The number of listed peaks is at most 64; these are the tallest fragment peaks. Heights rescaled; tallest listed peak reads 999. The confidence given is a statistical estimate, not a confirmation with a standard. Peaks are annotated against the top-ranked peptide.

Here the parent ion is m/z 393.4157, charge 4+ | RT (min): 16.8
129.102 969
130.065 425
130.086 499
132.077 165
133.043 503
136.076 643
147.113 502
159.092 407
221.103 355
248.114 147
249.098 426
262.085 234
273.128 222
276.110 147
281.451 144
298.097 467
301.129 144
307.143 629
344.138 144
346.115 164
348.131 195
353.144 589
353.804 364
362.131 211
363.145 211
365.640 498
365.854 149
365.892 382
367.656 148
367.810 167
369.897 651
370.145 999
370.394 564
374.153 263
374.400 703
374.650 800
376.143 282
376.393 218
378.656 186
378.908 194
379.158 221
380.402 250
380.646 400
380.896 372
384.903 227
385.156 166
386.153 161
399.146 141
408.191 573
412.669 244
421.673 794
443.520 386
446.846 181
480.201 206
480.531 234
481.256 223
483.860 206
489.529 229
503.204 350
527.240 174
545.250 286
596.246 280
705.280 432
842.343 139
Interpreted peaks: {"y1-H2O": 129.102, "y6^2+": 421.673, "Y immonium": 136.076, "y2": 307.143, "y5^2+": 353.144, "y3": 408.191, "C(cam) immonium": 133.043, "y1": 147.113, "y1-NH3": 130.086, "y5": 705.280, "W immonium": 159.092, "y9^3+": 443.520, "y7^2+": 503.204, "y4": 545.250, "y8^2+": 596.246, "y6-H2O^2+": 412.669, "y4^2+": 273.128, "b3-NH3": 363.145, "y4-H2O": 527.240, "y5-H2O^2+": 344.138, "y6^3+": 281.451, "int C(cam)HT": 399.146, "y6": 842.343}
Putative peptide: NQHWYHC(cam)HTC(cam)K [firm, 99%]
Chemical formula: C67H91N23O18S2
Theoretical neutral mass: 1569.6354 Da
Bonds covered: 9 of 10
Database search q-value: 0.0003
Precursor neutral mass: 1569.634 Da
Order not shown by the fragments: N1-Q2

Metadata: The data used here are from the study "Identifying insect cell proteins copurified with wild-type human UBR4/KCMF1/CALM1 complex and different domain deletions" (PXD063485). Sampled organism(s): Trichoplusia ni. Recorded for this sample: strain: High Five cells; material: purified recombinant human UBR4/KCMF1/CALM1 complex with copurified insect proteins; extract: HisTrap affinity and size-exclusion purification. Digested with trypsin. The spectra come from Orbitrap Exploris 480, and fragmentation was by HCD.